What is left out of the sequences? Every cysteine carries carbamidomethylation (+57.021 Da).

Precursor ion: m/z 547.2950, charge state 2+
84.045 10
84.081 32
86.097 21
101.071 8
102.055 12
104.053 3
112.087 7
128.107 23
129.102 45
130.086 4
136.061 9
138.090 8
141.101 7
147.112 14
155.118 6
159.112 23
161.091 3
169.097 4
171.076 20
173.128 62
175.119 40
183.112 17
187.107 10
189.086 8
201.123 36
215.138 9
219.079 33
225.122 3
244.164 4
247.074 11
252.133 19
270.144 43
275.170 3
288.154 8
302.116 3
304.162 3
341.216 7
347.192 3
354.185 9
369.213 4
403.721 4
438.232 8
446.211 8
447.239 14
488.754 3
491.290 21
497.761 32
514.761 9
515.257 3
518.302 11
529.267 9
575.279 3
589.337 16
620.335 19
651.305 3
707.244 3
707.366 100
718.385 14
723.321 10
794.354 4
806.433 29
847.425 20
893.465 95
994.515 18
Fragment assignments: imm. E-H2O = 84.045; imm. K-NH3 = 84.081; imm. E = 102.055; imm. R-NH3 = 112.087; internal-SV-CO = 159.112; internal-TS-CO = 161.091; internal-SV-H2O = 169.097; internal-TS-H2O = 171.076; a2 = 173.128; y1 = 175.119; b2-H2O = 183.112; internal-SV = 187.107; internal-TS = 189.086; b2 = 201.123; b3-H2O = 270.144; b3 = 288.154; y6++ = 354.185; b4-H2O = 369.213; y7++ = 403.721; y8-H2O++ = 438.232; y8++ = 447.239; y9-H2O++ = 488.754; y4 = 491.290; y9++ = 497.761; y5 = 620.335; y6 = 707.366; y7 = 806.433; y8 = 893.465; y9 = 994.515
Proposed sequence: VTSVSESTKR, probability 0.99
Formula: C44H80N14O18
Share of listed intensity explained: 66%
Measured neutral mass: 1092.575 Da
Stretches of unproven order: S7-K9

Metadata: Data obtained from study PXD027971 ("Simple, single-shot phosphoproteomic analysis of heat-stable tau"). The study covers Macaca mulatta and Rattus norvegicus. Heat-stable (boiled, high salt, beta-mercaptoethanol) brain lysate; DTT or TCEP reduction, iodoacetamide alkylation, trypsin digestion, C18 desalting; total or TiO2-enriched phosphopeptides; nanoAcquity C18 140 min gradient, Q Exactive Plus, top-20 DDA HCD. Conditions of this sample: material: dorsolateral prefrontal cortex; time: 28.6 years of age; age group: aged; extract: heat-stable fraction, total lysate (unenriched). Protease: trypsin.